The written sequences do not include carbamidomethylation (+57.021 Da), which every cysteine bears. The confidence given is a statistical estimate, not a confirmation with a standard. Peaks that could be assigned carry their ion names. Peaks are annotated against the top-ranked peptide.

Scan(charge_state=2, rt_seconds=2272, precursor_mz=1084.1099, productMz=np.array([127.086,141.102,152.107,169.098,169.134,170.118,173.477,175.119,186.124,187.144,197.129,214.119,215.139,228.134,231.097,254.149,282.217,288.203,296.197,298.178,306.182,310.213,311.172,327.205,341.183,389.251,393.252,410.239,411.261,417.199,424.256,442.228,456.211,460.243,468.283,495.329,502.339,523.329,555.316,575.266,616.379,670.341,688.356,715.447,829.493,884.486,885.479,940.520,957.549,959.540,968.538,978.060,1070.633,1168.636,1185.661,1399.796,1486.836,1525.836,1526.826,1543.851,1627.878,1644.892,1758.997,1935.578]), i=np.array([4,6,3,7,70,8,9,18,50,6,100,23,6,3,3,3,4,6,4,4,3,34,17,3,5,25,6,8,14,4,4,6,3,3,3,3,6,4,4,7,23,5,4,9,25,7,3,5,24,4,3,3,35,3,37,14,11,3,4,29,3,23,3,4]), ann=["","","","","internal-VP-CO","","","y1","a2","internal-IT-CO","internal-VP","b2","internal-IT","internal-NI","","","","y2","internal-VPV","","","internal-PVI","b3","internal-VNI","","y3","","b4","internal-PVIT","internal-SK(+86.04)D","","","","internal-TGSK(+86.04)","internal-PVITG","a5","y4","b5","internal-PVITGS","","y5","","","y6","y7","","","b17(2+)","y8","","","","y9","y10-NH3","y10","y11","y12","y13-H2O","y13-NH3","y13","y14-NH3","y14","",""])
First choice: NVPVITGSK(+86.04)DLQNVNITLR
Match probability: 90%
Also possible: none close
Modified residues: hydroxyisobutyrylation on K9
Precursor mass error: +2.0 ppm
Explained intensity: 85%
From protein: Prohibitin 1 (Phb1, P67778)
Species: Mus musculus

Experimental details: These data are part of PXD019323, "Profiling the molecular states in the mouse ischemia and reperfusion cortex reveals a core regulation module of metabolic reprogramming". Sample from Mus musculus. Digestion of the proteins employed trypsin. Tandem mass spectra were obtained on Q Exactive Plus by means of HCD fragmentation.